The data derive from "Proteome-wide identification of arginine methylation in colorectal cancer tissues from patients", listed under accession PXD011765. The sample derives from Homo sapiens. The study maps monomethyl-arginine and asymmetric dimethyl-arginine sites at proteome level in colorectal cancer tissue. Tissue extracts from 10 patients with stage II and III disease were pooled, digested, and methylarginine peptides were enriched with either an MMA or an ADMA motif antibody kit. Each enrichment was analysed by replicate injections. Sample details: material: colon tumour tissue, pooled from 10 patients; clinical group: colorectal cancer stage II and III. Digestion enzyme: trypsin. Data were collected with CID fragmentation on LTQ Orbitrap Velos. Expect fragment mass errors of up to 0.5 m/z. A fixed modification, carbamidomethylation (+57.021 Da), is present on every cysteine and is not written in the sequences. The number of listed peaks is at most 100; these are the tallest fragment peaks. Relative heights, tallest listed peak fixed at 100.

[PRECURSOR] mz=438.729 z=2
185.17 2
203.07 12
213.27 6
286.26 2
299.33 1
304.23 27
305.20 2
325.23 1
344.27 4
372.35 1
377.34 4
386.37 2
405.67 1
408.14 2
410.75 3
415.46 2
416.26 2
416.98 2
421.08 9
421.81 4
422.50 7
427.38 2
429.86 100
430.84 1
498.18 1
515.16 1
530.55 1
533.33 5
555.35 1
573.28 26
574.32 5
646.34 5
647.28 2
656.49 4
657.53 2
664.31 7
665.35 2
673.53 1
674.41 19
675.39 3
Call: IVMTQTPS 50%; or LVMTQTPS 50%
Assigned peaks for the leading candidate: 203.07 y2, 213.27 b2, 304.23 y3, 344.27 b3, 429.86 precursor-H2O++, 533.33 y5, 573.28 b5, 574.32 b5 iso1, 646.34 y6-H2O, 656.49 b6-H2O, 657.53 b6-H2O iso1, 664.31 y6, 665.35 y6 iso1, 674.41 b6, 675.39 b6 iso1